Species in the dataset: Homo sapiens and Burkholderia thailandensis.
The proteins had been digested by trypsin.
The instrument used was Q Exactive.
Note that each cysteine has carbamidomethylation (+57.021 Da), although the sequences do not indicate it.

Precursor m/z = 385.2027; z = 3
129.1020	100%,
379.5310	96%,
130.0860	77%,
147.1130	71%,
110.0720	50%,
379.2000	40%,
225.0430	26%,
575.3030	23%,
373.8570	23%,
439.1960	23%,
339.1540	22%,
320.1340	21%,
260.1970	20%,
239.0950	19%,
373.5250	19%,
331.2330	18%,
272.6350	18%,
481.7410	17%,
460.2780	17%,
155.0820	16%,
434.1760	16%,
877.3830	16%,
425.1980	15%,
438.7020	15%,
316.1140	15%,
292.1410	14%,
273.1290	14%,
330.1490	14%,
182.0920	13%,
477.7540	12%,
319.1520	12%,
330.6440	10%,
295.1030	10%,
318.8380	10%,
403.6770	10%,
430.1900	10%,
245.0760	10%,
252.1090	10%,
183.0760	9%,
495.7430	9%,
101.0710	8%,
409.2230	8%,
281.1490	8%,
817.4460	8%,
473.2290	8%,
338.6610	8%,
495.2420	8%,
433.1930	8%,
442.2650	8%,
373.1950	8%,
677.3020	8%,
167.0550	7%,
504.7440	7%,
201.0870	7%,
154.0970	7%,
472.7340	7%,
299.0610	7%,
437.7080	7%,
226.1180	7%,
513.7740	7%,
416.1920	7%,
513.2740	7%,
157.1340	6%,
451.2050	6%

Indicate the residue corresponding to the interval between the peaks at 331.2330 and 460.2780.
A difference of 129.0450 is observed; it matches glutamate (E), residue mass 129.0426.

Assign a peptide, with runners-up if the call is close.
1. QAHNKDEALK (0.99)

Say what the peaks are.
101.0710 a1 | 110.0720 imm(H) | 129.1020 y1-H2O | 130.0860 y1-NH3 | 147.1130 y1 | 182.0920 b2-H2O | 183.0760 b2-NH3 | 201.0870 internal-EA | 245.0760 internal-DE | 252.1090 internal-HN | 260.1970 y2 | 281.1490 b5-H2O++ | 316.1140 internal-DEA | 318.8380 y8+++ | 319.1520 b3-H2O | 320.1340 b3-NH3 | 331.2330 y3 | 338.6610 b6-H2O++ | 339.1540 b6-NH3++ | 379.2000 parent-H2O+++ | 379.5310 parent-NH3+++ | 403.6770 b7-NH3++ | 409.2230 y7++ | 433.1930 b4-H2O | 434.1760 b4-NH3 | 438.7020 b8-H2O++ | 439.1960 b8-NH3++ | 442.2650 y4-H2O | 451.2050 b4 | 460.2780 y4 | 477.7540 y8++ | 495.2420 b9-H2O++ | 495.7430 b9-NH3++ | 513.2740 y9++ | 513.7740 y9++ isotope | 575.3030 y5 | 677.3020 b6-NH3 | 817.4460 y7 | 877.3830 b8-NH3